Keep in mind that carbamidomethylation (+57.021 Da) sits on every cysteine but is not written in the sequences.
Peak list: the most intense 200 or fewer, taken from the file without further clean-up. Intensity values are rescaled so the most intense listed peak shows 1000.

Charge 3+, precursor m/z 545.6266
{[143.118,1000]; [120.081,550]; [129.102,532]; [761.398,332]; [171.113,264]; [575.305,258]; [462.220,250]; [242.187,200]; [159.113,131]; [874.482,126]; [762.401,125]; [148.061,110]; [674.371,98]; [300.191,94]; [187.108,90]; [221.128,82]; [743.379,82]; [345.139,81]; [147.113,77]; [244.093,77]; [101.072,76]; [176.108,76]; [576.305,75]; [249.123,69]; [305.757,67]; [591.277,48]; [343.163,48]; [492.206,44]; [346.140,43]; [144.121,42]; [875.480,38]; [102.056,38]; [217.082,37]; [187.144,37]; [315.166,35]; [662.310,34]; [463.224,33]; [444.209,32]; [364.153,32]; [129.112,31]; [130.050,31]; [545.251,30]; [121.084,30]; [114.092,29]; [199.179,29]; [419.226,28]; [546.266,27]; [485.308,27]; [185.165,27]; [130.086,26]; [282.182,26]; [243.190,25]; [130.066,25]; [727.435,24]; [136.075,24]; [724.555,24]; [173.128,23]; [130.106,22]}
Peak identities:
mz,ion
101.072,Q immonium
102.056,E immonium
120.081,F immonium
121.084,F immonium M+1
130.050,y1-H2O
143.118,a2
144.121,a2 M+1
148.061,y1
159.113,internal-SV-CO
171.113,b2
187.108,internal-SV
217.082,internal-TD
221.128,internal-FT-CO
242.187,internal-LK
243.190,internal-LK M+1
244.093,internal-DQ
249.123,internal-FT
282.182,internal-VLS-H2O
300.191,internal-VLS
315.166,internal-KGE
343.163,internal-DQV
345.139,internal-TDQ
346.140,internal-FTD-H2O
364.153,internal-FTD
419.226,b4
444.209,y4-H2O
462.220,y4
463.224,y4 M+1
492.206,internal-FTDQ
575.305,y5
576.305,y5 M+1
662.310,b6
674.371,y6
743.379,b7-H2O
761.398,y7
762.401,y7 M+1
874.482,b8
875.480,b8 M+1
Call: GIFTDQVLSVLKGEE
Match confidence: 99%
Mods: none; Chemical formula: C73H119N17O25; Theoretical neutral mass: 1633.8563 Da; Mass error: +1.0 ppm; Intensity explained: 80%; Backbone bonds with an ion: 8 of 14; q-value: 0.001; Source protein: Apolipoprotein C-II (APOC2, P02655); Residues: 87-101; Protein's organism: Homo sapiens; Precursor neutral mass: 1633.858 Da; Termini: one end was not made by the enzyme

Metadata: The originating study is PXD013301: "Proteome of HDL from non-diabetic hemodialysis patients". Organism of origin: Homo sapiens. The sample: material: HDL from plasma; clinical group: hemodialysis, non-diabetic. Enzyme: trypsin. The instrument used was Q Exactive.